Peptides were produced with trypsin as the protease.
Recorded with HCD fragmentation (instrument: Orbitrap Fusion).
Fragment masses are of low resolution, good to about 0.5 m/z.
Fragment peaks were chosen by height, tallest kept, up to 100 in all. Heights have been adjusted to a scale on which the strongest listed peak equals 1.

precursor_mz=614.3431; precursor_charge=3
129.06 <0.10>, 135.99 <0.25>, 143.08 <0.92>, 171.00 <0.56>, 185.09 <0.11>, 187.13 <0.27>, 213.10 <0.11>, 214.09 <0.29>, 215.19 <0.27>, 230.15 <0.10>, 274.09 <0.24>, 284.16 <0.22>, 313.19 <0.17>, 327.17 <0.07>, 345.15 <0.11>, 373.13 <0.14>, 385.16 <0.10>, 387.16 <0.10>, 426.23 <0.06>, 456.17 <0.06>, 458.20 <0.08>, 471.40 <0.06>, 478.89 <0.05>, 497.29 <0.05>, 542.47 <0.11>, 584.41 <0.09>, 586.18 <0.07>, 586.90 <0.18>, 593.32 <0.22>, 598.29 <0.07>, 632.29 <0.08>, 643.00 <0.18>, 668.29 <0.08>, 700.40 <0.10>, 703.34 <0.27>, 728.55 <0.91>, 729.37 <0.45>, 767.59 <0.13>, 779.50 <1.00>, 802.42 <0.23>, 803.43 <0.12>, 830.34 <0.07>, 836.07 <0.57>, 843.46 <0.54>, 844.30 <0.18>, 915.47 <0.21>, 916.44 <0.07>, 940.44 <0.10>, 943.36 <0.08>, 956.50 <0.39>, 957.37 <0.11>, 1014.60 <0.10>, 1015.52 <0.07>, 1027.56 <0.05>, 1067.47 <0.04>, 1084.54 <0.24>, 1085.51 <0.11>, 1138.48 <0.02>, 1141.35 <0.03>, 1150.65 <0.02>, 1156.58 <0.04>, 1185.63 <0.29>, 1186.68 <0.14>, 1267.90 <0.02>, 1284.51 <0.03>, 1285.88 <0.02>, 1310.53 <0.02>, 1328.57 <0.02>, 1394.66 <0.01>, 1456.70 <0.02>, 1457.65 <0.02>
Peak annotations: y6 = 728.55; y7 = 843.46; y8 = 956.50; y8^2 = 478.89; y9 = 1084.54; y10 = 1185.63; y10^2 = 593.32; y11^2 = 643.00; y12^2 = 700.40; y13 = 1456.70; y14^2 = 779.50; y15^2 = 836.07; b2 = 171.00; b3 = 284.16; b4 = 385.16; y1-H2O = 129.06; y2-H2O = 230.15; y3-NH3 = 345.15; y5-NH3 = 598.29; y9-NH3 = 1067.47; y10-H2O^2 = 584.41; a2 = 143.08; y6 M+1 = 729.37; y7 M+1 = 844.30; y8 M+1 = 957.37; y9 M+1 = 1085.51; y10 M+1 = 1186.68; y13 M+1 = 1457.65
Peptide call: AVITGDVTQIDLPRNTK, 0.99
Error: +1.1 ppm; Matched intensity: 63%; Backbone bonds with an ion: 10 of 16; Residues whose order the peaks leave open: A1-V2, L12-K17